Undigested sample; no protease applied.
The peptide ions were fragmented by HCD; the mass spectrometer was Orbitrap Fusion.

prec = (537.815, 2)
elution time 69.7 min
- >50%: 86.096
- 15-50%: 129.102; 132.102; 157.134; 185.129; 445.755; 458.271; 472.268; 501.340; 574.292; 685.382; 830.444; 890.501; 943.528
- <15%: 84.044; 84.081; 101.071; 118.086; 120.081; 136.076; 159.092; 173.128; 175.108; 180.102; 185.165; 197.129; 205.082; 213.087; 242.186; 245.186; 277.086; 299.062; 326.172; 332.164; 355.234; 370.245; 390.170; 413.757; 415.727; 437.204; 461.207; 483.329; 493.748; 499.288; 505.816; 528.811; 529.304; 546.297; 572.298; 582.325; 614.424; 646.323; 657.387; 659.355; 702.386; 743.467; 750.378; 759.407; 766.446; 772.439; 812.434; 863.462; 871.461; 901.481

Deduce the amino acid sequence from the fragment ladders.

The neutral mass calculated from the precursor m/z 537.815 and charge 2+ is 1073.615 Da.

From a start of water plus a proton (19.018), the y ions read from the C-terminal end:
y1 132.102: +113.084 = L/I
y2 245.186: +113.084 = L/I
y4 501.340: +256.154 = maybe K + Q; order not shown
y5 614.424: +113.084 = L/I
y6 743.467: +129.043 = E
y7 890.501: +147.034 = M(+15.99)
Delta mass, final y ion to intact peptide (MH+): 184.12 = maybe A + L/I; order not shown

b series, reading in from the N-terminus, initial value a proton (1.007):
b2 185.129: +184.122 = maybe A + L/I; order not shown
b3 332.164: +147.035 = M(+15.99)
b4 461.207: +129.043 = E
b5 574.292: +113.085 = L/I
b6 702.386: +128.094 = K
b7 830.444: +128.058 = Q
b8 943.528: +113.084 = L/I
Step from the last b ion to MH+ less water: 113.08 = L/I

What the steps support is (184.122 Da)M[+15.9949]ELKQLL; they leave the rest open. L = Leu or Ile.

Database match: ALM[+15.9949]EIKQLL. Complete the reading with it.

- AL: calculated 184.121, observed 184.122
Its calculated mass is 1073.615 Da, and the precursor gives 1073.615.

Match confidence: 0.99
Assigned peaks:
- E-H2O immonium, 84.044
- K-NH3 immonium, 84.081
- L/I immonium, 86.096
- Q immonium, 101.071
- y1, 132.102
- a2, 157.134
- b2, 185.129
- int. IK, 242.186
- y2, 245.186
- int. M[+15.9949]E, 277.086
- b3, 332.164
- y3-H2O, 355.234
- int. IKQ, 370.245
- int. LM[+15.9949]E, 390.170
- y7-CH4SO 2+, 413.757
- b7 2+, 415.727
- y7 2+, 445.755
- b4, 461.207
- b8 2+, 472.268
- y4-H2O, 483.329
- int. EIKQ, 499.288
- y4, 501.340
- precursor-CH4SO 2+, 505.816
- precursor-H2O 2+, 528.811
- precursor-NH3 2+, 529.304
- a5, 546.297
- b5, 574.292
- y5, 614.424
- b6, 702.386
- y6, 743.467
- b7-CH4SO, 766.446
- b7-H2O, 812.434
- b7, 830.444
- y7, 890.501
- b8, 943.528